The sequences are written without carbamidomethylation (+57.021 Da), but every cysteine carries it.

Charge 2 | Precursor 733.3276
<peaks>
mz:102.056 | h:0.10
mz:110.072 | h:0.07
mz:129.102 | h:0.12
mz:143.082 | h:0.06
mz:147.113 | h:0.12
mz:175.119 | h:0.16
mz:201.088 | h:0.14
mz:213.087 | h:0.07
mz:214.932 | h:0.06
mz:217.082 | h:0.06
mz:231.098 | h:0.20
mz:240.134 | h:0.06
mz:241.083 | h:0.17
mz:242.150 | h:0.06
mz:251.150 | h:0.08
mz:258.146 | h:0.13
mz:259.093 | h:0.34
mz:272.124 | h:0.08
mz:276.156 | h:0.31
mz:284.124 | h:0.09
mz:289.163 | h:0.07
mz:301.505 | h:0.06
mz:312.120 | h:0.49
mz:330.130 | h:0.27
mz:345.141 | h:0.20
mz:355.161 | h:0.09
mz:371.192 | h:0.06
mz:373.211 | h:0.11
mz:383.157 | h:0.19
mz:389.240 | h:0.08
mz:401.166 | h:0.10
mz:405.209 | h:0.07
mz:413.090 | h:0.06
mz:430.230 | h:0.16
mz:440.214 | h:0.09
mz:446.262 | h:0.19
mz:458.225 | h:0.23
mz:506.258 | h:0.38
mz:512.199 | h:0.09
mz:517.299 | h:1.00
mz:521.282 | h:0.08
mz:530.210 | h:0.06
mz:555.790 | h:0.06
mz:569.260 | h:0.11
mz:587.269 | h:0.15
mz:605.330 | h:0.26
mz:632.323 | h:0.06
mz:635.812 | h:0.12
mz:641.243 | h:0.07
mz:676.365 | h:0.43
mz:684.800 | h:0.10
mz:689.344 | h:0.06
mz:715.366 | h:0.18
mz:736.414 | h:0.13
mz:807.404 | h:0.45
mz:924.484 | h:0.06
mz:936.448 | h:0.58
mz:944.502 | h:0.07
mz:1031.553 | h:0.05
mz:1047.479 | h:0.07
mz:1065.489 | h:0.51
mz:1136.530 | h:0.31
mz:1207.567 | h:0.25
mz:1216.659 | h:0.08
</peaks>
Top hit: EEAAEEMAVTTER
ID confidence: 99%
Other possibilities: nothing close
Modified residues: none
Formula: C58H96N16O26S
Theoretical neutral mass: 1464.6402 Da
Precursor error: +0.3 ppm
Backbone bonds with an ion: 10 of 12
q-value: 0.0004
Order taken from the database: T11-E12
Peak labels:
- y1, 175.119
- y3, 405.209
- y4, 506.258
- y5, 605.330
- y6, 676.365
- y7, 807.404
- y8, 936.448
- y9, 1065.489
- y10, 1136.530
- y11, 1207.567
- b2, 259.093
- b3, 330.130
- b4, 401.166
- b5, 530.210
- y9-H2O, 1047.479
- b2-H2O, 241.083
- b3-H2O, 312.120
- b4-H2O, 383.157
- b5-H2O, 512.199
- b6-H2O, 641.243
- a1, 102.056
- a2, 231.098
- internal AA, 143.082
- internal EA, 201.088
- internal EAA, 272.124
- internal AVTT, 373.211

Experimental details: Enzyme: trypsin. The spectra come from Q Exactive, and fragmentation was by HCD.